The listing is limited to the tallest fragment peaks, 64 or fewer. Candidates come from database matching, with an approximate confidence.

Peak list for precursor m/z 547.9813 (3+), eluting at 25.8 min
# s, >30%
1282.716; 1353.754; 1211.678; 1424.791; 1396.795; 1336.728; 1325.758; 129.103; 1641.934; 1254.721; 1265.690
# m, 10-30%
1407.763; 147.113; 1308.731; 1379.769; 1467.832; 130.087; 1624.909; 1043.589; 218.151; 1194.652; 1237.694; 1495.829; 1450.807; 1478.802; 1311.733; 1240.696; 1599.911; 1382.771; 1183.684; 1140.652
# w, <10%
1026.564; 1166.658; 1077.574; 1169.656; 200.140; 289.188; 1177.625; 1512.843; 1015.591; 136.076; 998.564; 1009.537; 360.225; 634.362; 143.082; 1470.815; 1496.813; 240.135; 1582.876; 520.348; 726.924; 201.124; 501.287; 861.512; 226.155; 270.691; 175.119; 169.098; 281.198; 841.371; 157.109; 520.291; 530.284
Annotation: 147.11 -> y1 +K | 218.15 -> y2 +A | 289.19 -> y3 +A | 360.23 -> y4 +A | 1043.59 -> b9 | 1140.65 -> b10 +P | 1211.68 -> b11 +A | 1282.72 -> b12 +A | 1353.75 -> b13 +A | 1424.79 -> b14 +A | 1495.83 -> b15 +A | 129.10 -> y1-18 | 130.09 -> y1-17 | 200.14 -> y2-18 | 201.12 -> y2-17 | 1467.83 -> y15-18 | 1026.56 -> b9-17 | 1194.65 -> b11-17 | 1265.69 -> b12-17 | 1336.73 -> b13-17 | 1407.76 -> b14-17 | 1478.80 -> b15-17 | 1015.59 -> a9 | 1183.68 -> a11 | 1254.72 -> a12 | 1325.76 -> a13 | 1396.80 -> a14 | 1641.93 -> precursor | 143.08 -> int AA | 169.10 -> int PA | 240.14 -> int PAA | 136.08 -> Y immonium
Candidate peptides:
* RLRRPGGSYPAAAAAK | 0.90
PTMs: none
Molecular formula: C71H120N26O19
Precursor mass error: -0.1 ppm
Bonds covered: 7 of 15
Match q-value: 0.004
Source protein: Latent-transforming growth factor beta-binding protein 2 (LTBP2, Q14767)
Protein positions: 52-67
Neutral mass: 1640.922 Da

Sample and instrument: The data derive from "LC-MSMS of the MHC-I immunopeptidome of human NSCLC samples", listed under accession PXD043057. The specimen is from Homo sapiens. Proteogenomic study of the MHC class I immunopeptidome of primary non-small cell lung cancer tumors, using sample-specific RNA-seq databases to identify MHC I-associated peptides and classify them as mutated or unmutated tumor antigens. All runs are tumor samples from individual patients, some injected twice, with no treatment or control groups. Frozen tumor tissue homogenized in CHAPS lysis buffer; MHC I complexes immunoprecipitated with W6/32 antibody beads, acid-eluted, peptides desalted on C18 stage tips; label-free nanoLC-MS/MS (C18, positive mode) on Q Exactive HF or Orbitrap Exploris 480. Sample conditions: material: lung tumor tissue; clinical group: non-small cell lung carcinoma; extract: MHC class I immunoprecipitation (W6/32), eluted peptides. The analysis was done without digesting the sample with a protease.